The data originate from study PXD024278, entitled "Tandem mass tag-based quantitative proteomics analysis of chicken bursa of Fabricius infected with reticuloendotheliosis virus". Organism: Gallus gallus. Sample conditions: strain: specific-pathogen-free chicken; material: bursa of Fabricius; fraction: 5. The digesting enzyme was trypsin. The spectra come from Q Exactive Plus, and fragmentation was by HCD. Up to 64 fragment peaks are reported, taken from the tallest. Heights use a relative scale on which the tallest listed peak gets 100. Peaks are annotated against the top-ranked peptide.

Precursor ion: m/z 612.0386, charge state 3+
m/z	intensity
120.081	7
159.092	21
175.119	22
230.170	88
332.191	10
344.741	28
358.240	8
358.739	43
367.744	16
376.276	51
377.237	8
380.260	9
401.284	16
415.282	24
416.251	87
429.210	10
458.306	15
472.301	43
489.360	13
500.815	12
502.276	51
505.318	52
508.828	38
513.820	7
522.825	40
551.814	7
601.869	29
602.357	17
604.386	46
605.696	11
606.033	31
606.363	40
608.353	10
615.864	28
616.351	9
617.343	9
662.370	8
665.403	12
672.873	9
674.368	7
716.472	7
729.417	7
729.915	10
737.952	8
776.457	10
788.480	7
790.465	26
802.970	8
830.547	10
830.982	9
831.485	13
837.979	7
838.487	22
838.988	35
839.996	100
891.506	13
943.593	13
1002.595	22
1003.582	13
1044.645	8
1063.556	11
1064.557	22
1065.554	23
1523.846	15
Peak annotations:
159.092	imm. W
230.170	whole tag
358.739	b2(2+)
376.276	y1
415.282	b3(2+)
472.301	b4(2+)
505.318	y2
513.820	b5-18(2+)
522.825	b5(2+)
604.386	y3
606.033	prec-18(3+)
606.363	prec-17(3+)
615.864	b6(2+)
665.403	b7(2+)
716.472	b2
729.915	b8(2+)
790.465	y4
891.506	y5
943.593	b4
1044.645	b5
Suggested sequence: (+229.16)-K(+229.16)EINTWVEK(+229.16)
Confidence: 99%
Other contenders: none
Mods: a TMT 6/10/11-plex tag on the N-terminus, a TMT 6/10/11-plex tag on K1 and a TMT 6/10/11-plex tag on K9
Chemical formula: C76[13C]12H143N16[15N]3O22
Bond coverage: 7 of 8
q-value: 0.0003
Order not shown by the fragments: K1-E2